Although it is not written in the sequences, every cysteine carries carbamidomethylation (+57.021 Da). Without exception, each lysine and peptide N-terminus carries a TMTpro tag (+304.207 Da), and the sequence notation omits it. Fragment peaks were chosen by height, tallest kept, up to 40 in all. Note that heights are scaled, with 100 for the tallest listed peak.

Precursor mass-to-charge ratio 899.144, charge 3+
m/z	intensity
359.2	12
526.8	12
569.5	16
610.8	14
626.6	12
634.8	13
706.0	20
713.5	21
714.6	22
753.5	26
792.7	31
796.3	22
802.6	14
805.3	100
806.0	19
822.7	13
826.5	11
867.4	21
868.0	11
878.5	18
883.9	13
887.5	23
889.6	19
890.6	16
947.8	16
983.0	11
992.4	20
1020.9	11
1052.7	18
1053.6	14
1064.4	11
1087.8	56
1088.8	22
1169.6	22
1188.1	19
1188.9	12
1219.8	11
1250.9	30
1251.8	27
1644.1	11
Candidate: QLQQSPTPTCPTPELGSPLPSR (prob. 0.90)
Molecular formula: C110[13C]7H192N30[15N]2O38S
Monoisotopic mass: 2694.3972 Da
Backbone bonds with an ion: 11 of 21
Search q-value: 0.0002
Organism: Homo sapiens
Neutral mass: 2694.410 Da
Ions assigned:
805.3  y15 2+
1087.8  b7
1250.9  y12
1251.8  y12 iso1
1088.8  b7 iso1
1169.6  b19 2+
796.3  y15-H2O 2+
713.5  y7
706.0  y13 2+
992.4  b15 2+
889.6  b5
1052.7  y10
947.8  y18 2+
569.5  y5
1053.6  y10 iso1
802.6  b4
822.7  b12 2+
526.8  y10 2+
983.0  b15-H2O 2+
1644.1  b12
1064.4  b17 2+
1020.9  b16 2+
826.5  y8

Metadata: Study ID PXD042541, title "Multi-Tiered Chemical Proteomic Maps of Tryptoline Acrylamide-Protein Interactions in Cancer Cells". The sample was taken from Homo sapiens. Recorded for this sample: strain: Ramos; material: cells. Proteins were subjected to digestion with trypsin. Fragmentation technique: CID. Expect fragment mass errors of up to 0.5 m/z.